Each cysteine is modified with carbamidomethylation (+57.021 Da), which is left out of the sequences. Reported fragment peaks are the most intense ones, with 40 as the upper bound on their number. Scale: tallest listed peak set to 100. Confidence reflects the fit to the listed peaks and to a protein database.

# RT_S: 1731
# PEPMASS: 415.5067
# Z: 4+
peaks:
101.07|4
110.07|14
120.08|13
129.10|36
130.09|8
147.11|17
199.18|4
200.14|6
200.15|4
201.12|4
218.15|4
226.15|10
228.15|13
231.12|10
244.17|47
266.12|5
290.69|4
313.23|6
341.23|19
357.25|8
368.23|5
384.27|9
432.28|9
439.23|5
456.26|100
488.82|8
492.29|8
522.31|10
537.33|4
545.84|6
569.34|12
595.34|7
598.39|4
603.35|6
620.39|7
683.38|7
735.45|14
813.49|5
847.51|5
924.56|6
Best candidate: RALDLNLKHQILPK
Chance of being right: 99%
Modified residues: none | Formula: C75H131N23O19 | Error: -0.9 ppm | Protein: Cytochrome b-c1 complex subunit 7 (UQCRB, P14927) | Organism: Homo sapiens | Observed mass: 1657.998 Da
Labelled peaks: 101.07 (imm Q); 110.07 (imm H); 129.10 (y1-H2O); 130.09 (y1-NH3); 147.11 (y1); 200.15 (a2); 226.15 (y2-H2O); 228.15 (b2); 244.17 (y2); 266.12 (int(HQ)); 313.23 (a3); 341.23 (b3); 357.25 (y3); 368.23 (y6++); 432.28 (y7++); 439.23 (b4-NH3); 456.26 (b4); 488.82 (y8++); 492.29 (int(HQIL)); 522.31 (b9-H2O++); 537.33 (y9-NH3++); 545.84 (y9++); 569.34 (b5); 595.34 (b10++); 598.39 (y5); 683.38 (b6); 735.45 (y6); 924.56 (b8)

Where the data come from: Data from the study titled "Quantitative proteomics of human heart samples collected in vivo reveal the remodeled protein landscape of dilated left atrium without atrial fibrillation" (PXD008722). The sample derives from Homo sapiens. Sample details: material: right atrium biopsy; clinical group: mitral valve regurgitation; fraction: 6. Proteins were cut into peptides with trypsin. Run on Q Exactive, fragmented with HCD.